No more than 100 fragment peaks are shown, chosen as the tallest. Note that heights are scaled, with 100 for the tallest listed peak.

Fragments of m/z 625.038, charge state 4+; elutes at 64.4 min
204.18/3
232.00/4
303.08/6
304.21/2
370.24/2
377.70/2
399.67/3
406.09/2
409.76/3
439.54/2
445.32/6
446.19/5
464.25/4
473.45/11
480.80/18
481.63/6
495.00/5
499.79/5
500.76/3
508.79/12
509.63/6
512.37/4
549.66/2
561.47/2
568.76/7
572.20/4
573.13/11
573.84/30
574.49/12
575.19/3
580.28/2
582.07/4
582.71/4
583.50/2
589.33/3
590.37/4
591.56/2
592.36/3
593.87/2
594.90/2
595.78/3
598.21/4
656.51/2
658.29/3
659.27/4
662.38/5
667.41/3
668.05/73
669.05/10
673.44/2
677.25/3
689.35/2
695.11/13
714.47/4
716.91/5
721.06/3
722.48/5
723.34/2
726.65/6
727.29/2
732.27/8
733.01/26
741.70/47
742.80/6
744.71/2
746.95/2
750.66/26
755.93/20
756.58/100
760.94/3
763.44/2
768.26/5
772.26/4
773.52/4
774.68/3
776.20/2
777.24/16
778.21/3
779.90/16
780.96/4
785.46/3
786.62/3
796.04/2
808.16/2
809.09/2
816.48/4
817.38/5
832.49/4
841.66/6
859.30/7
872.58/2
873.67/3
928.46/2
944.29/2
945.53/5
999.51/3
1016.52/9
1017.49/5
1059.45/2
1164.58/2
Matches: {"C(cam)AALRDEEAFTSWAARPC(cam)TER": 0.98}
Calculated mass: 2496.1274 Da
Precursor neutral mass: 2496.123 Da
Stretches of unproven order: R5-E7, T11-W13, A14-R16, P17-R21
What each peak is: 232.00 [b2], 303.08 [b3], 473.45 [b8++], 480.80 [y8++], 508.79 [b9++], 662.38 [y5], 668.05 [y11++], 695.11 [y17+++], 741.70 [y12++], 777.24 [y13++], 779.90 [y20+++], 816.48 [b7], 945.53 [b8], 1016.52 [b9], 1017.49 [b9 M+1]

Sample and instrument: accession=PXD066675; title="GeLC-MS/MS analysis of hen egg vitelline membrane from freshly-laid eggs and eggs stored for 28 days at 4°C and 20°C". Sample origin: Gallus gallus. Sample details: strain: Lohmann Tradition laying hens; material: egg vitelline membrane; time: 28 days storage; treatment: storage at 4 °C. The protease here was trypsin. Instrument used: LTQ Orbitrap Velos. Expect fragment mass errors of up to 0.5 m/z.